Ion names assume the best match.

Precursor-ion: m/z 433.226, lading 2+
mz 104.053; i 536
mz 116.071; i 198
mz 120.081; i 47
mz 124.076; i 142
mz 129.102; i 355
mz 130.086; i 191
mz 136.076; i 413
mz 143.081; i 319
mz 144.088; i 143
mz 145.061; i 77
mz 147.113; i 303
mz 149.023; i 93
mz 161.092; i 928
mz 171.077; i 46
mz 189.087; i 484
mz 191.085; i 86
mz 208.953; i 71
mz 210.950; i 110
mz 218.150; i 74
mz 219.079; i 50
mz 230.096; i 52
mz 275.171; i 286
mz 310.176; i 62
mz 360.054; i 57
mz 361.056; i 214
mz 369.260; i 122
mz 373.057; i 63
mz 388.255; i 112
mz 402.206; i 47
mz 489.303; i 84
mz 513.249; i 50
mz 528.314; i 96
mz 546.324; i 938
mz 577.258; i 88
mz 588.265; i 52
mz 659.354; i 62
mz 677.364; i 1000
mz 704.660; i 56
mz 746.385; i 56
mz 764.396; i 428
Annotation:
104.053: immonium M
129.102: y1-H2O
130.086: y1-NH3
147.113: y1
161.092: a2
171.077: b2-H2O
189.087: b2
191.085: int(SM-CO)
218.150: y2
219.079: int(SM)
275.171: y3
388.255: y4
489.303: y5
528.314: y6-H2O
546.324: y6
659.354: y7-H2O
677.364: y7
746.385: y8-H2O
764.396: y8
Suggested sequence: TSMGTLGAK 99%
Calculated monoisotopic mass: 864.4375 Da | Bond coverage: 8 of 8 | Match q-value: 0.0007 | Source protein: IMP dehydrogenase subunit (guaB, P73853) | Residues: 346-354 | Protein's organism: Synechocystis sp. | Neutral mass: 864.437 Da | Order not fixed by the main ion series: none

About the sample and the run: The sample is from Synechocystis sp. PCC 6803. The study combined ribosome profiling and deep proteomics to identify nested genes in the cyanobacterium Synechocystis sp. PCC 6803. FLAG-tagged proteins, including nested-gene products and their host-gene products, with sfGFP-FLAG as control, were expressed from a rhamnose-inducible plasmid and subjected to anti-FLAG co-immunoprecipitation in triplicate. The digesting enzyme was trypsin. Instrument | Q Exactive HF. Multiply charged fragments may be listed at their singly charged m/z, since the data were charge-deconvoluted.